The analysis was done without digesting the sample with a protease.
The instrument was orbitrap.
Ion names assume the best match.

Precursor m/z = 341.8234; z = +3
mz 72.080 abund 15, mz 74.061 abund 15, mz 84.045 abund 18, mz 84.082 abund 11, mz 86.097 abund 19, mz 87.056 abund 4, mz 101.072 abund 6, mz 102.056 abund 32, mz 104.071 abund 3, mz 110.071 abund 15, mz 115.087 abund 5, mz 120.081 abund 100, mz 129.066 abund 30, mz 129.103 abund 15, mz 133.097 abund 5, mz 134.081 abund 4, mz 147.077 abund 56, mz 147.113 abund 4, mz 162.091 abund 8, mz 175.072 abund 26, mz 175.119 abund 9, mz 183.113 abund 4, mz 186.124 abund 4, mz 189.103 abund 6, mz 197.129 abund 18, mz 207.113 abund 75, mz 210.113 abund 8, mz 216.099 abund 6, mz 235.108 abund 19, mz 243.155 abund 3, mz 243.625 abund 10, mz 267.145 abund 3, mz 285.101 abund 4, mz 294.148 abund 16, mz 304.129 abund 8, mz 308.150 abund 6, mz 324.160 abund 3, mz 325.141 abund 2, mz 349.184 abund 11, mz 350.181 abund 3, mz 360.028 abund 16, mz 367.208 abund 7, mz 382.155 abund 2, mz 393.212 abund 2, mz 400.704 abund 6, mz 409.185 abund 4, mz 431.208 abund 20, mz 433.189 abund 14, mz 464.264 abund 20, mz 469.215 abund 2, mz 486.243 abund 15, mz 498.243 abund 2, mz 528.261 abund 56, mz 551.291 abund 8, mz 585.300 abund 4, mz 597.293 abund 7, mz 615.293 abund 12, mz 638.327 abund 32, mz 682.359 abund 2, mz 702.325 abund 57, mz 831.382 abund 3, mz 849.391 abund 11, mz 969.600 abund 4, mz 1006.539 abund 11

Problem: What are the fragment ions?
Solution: 147.113 = y1, 74.061 = y1^2, 294.148 = y2, 431.208 = y3, 528.261 = y4, 615.293 = y5, 308.150 = y5^2, 702.325 = y6, 849.391 = y7, 175.072 = b2, 129.103 = y1-H2O, 367.208 = y3-CH4SO, 464.264 = y4-CH4SO, 551.291 = y5-CH4SO, 638.327 = y6-CH4SO, 831.382 = y7-H2O, 304.129 = b3-H2O, 147.077 = a2, 207.113 = int(SF-CO), 235.108 = int(SF), 285.101 = int(HM(ox)), 382.155 = int(PHM(ox)), 409.185 = int(SSPH), 84.082 = K-NH3 immonium, 110.071 = H immonium, 120.081 = F immonium

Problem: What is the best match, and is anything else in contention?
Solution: SSFSSPHM(ox)K
ID confidence: 99%

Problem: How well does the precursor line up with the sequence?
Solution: Calculated m/z 341.8237 implies an error of -0.7 ppm.